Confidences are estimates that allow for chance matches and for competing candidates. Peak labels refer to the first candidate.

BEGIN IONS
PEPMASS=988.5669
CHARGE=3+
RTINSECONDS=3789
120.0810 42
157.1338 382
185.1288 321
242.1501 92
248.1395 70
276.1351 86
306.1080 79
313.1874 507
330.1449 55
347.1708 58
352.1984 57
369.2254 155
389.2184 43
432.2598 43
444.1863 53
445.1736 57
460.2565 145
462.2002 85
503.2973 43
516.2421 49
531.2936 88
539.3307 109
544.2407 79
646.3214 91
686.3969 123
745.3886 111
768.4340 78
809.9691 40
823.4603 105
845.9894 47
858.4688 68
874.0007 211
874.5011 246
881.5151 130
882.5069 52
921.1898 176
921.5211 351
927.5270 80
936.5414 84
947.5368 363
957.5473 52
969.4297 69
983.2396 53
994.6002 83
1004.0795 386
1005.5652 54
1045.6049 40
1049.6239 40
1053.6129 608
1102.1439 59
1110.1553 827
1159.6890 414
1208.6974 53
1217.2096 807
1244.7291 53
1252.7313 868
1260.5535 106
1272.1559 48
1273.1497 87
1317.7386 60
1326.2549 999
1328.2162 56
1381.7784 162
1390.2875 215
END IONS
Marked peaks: 120.0810 = F immonium, 157.1338 = a2, 185.1288 = b2, 242.1501 = int(LQ), 248.1395 = int(QF-CO), 276.1351 = int(QF), 313.1874 = b3, 347.1708 = int(QFA), 352.1984 = y3-NH3, 369.2254 = y3, 389.2184 = int(LQF), 432.2598 = a4, 460.2565 = b4, 462.2002 = int(QFAD), 503.2973 = a5, 531.2936 = b5, 539.3307 = y5, 646.3214 = b6, 686.3969 = y6, 745.3886 = b7, 809.9691 = y13^2, 823.4603 = y7, 858.4688 = b8, 874.0007 = y15^2, 874.5011 = y15^2+i, 936.5414 = y8, 947.5368 = y16^2, 957.5473 = b9, 1004.0795 = y17^2, 1005.5652 = b18-H2O^2, 1049.6239 = y9, 1053.6129 = y18^2, 1110.1553 = y19^2, 1159.6890 = y20^2, 1208.6974 = y21-NH3^2, 1217.2096 = y21^2, 1252.7313 = y22^2, 1317.7386 = y23-NH3^2, 1326.2549 = y23^2, 1381.7784 = y24-NH3^2, 1390.2875 = y24^2
Proposed sequence: ALQFADVIVLFGARLNWILHFGLPPR
Estimated confidence: confident, 99%
Mods: none
Precursor mass error: +3.1 ppm
Explained intensity: 83%
Bonds covered: 17 of 25
Protein match: 2-hydroxyacyl-CoA lyase 1 (HACL1, Q9UJ83)
Position in protein: 269-294
Species: Homo sapiens
Residues the ladder does not order: A1-L2, G12-A13, R14-W17, G22-L23, P24-R26

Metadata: The biological source of the sample is Homo sapiens. Proteolytic enzyme: trypsin. The spectra were recorded with HCD fragmentation.